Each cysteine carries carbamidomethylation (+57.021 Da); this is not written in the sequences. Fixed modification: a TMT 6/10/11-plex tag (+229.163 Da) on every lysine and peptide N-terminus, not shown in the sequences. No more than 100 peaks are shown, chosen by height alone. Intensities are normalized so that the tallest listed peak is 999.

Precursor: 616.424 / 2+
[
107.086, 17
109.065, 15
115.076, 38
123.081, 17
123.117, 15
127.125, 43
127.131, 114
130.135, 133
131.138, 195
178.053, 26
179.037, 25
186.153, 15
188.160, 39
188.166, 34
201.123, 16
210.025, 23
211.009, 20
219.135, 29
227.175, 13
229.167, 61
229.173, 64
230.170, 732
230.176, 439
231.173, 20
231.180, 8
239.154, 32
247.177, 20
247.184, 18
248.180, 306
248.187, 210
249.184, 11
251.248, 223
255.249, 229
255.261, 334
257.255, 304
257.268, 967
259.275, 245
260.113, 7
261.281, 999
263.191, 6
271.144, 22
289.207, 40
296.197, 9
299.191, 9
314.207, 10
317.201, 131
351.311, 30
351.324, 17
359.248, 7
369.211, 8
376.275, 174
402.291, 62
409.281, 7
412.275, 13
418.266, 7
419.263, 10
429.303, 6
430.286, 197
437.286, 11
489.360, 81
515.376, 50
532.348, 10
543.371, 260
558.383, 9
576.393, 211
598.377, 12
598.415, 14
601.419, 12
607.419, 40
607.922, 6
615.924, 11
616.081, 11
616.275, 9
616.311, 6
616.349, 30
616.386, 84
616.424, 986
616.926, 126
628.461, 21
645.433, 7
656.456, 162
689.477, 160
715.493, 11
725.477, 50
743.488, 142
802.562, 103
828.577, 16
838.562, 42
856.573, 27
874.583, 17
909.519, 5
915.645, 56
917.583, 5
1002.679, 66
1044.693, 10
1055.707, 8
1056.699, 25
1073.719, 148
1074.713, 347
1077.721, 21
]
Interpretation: SLLLSIK, probability 99%
Modified residues: only the fixed ones | Calculated mass: 1230.8317 Da | Intensity explained: 43% | Bonds covered: 6 of 6 | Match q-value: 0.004 | Measured neutral mass: 1230.833 Da | Specificity: one end was not made by the enzyme
Labelled peaks: 616.424 prec^2, 230.170 whole tag, 543.371 b3, 576.393 y3, 430.286 b2, 131.138 reporter ion, 376.275 y1, 656.456 b4, 689.477 y4, 743.488 b5, 130.135 reporter ion, 317.201 b1, 616.926 prec^2 13C, 127.131 reporter ion, 802.562 y5, 489.360 y2, 402.291 a2, 915.645 y6, 725.477 b5-18, 515.376 a3, 127.125 reporter ion, 838.562 b6-18, 289.207 a1, 607.419 prec-18^2, 856.573 b6, 628.461 a4, 231.173 whole tag 13C, 828.577 a6, 412.275 b2-18, 715.493 a5, 314.207 internal-LLS, 558.383 y3-18, 296.197 internal-LLS-18, 359.248 y1-17, 607.922 prec-18^2 13C

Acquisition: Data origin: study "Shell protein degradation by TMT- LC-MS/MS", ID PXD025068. The sample was obtained from Spondylus gaederopus. Recorded for this sample: material: shell powder; extract: intracrystalline proteins, acid-soluble and acid-insoluble matrix combined; treatment: artificial ageing by heating at 110 °C; tmt channels: heating times 0, 1, 2, 4, 8, 16, 24, 48, 96, 240 h plus blank. Cleavage enzyme: trypsin. Data were collected on Q Exactive HF.